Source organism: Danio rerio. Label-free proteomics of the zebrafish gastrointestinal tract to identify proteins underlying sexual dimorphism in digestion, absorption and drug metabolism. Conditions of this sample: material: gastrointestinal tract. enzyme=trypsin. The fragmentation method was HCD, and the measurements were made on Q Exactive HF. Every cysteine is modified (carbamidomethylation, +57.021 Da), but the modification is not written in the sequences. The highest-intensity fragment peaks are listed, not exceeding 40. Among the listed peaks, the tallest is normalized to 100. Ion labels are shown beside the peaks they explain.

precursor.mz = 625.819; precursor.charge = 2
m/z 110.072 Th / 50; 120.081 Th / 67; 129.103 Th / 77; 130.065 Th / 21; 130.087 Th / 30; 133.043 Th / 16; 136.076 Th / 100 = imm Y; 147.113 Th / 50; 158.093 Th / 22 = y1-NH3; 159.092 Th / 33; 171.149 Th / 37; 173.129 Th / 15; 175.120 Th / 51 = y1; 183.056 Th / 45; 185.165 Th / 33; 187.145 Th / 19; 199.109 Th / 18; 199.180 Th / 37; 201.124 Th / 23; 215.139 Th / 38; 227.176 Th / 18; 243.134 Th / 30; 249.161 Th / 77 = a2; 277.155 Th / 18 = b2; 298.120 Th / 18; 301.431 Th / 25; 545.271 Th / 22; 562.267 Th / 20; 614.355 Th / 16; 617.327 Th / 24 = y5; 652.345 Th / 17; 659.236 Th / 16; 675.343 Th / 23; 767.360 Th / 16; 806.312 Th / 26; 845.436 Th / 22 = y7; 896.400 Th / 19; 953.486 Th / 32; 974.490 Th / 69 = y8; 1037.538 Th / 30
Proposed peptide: YLEDLAIEER (fairly high)
Mods: none
Chemical formula: C55H87N13O20
Monoisotopic mass: 1249.6190 Da
Bonds covered: 4 of 9
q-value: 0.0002
Neutral mass: 1249.623 Da
Residues the ladder does not order: Y1-L2, D4-L5, A6-E9